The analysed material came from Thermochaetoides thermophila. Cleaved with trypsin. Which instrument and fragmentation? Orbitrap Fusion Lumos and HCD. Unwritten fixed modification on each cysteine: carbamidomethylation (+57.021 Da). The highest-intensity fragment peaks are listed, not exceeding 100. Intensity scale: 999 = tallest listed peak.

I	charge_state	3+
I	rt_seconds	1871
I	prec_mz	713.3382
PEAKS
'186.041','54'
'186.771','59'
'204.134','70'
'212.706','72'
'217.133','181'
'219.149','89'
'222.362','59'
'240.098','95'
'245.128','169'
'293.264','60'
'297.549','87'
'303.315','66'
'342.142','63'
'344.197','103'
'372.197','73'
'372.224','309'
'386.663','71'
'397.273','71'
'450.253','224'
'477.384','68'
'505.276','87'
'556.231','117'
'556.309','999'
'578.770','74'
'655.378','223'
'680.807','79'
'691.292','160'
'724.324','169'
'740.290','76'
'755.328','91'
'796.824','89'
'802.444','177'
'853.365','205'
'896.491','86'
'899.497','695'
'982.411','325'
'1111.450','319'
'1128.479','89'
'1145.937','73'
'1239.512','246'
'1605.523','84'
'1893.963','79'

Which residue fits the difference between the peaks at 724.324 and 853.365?
The spacing comes out at 129.041. That corresponds to glutamate (E), residue mass 129.043.

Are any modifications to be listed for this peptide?
No.

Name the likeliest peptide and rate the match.
IEAHSADEEEQPFVPSPAGK, probability 99%

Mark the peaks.
204.134 y2, 217.133 internal PF-CO, 245.128 internal PF, 344.197 internal PFV, 372.224 y4, 450.253 y9^2, 505.276 y10-H2O^2, 556.231 b10^2, 556.309 y6, 655.378 y7, 724.324 b7, 802.444 y8, 853.365 b8, 899.497 y9, 982.411 b9, 1111.450 b10, 1239.512 b11

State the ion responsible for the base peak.
m/z 556.309 is identified as y6, representing the last 6 residues (PSPAGK), charge 1+.

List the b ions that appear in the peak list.
b7, b8, b9, b10 and b11.